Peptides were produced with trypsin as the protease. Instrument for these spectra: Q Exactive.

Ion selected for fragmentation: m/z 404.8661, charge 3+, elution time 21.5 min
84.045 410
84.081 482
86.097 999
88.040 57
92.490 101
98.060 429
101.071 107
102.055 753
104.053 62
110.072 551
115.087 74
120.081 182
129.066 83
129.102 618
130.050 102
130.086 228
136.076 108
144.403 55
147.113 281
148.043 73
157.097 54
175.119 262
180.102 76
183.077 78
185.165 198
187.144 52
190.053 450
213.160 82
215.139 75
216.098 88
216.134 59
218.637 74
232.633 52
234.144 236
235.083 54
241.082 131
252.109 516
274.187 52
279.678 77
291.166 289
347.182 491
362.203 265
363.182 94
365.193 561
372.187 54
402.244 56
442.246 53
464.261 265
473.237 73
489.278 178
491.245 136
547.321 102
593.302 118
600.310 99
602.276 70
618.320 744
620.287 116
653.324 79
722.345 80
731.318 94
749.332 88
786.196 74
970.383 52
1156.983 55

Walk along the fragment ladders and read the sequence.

Charge 3+ and m/z 404.8661 put the neutral mass of the precursor at 1211.576 Da.

y-ion series, C-terminus onward, starting at 19.018 (water plus a proton):
y1 147.113: +128.095 = K
y2 234.144: +87.031 = S
y3 291.166: +57.022 = G
y4 362.203: +71.037 = A
y5 491.245: +129.042 = E
y6 620.287: +129.042 = E
y7 749.332: +129.045 = E
From the last y ion to the whole peptide (MH+): 463.25 = a gap that this step does not resolve

From a start of one proton (1.007), the b ions read from the N-terminal end:
b2 252.109: +251.102 = a mass that would fit H + N
b3 365.193: +113.084 = L/I
b4 464.261: +99.068 = V
b5 593.302: +129.041 = E
b6 722.345: +129.043 = E

Result: <251.102>LVEEEAGSK, incomplete where a mass is shown. Each L may be isoleucine.

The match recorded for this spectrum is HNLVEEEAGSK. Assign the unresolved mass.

251.102 = HN (calculated 251.102)
Calculated mass 1211.578 Da; observed 1211.576 Da.

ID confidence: high, 99%
Peak assignments:
* 147.113 = y1
* 234.144 = y2
* 291.166 = y3
* 362.203 = y4
* 491.245 = y5
* 620.287 = y6
* 749.332 = y7
* 252.109 = b2
* 365.193 = b3
* 464.261 = b4
* 232.633 = b4^2
* 593.302 = b5
* 722.345 = b6
* 129.102 = y1-H2O
* 130.086 = y1-NH3
* 216.134 = y2-H2O
* 473.237 = y5-H2O
* 602.276 = y6-H2O
* 731.318 = y7-H2O
* 235.083 = b2-NH3
* 347.182 = b3-H2O
* 101.071 = internal AG-CO
* 129.066 = internal AG
* 185.165 = internal LV-CO
* 213.160 = internal LV
* 216.098 = internal AGS
* 84.045 = imm(E-H2O)
* 84.081 = imm(K-NH3)
* 86.097 = imm(L/I)
* 102.055 = imm(E)
* 110.072 = imm(H)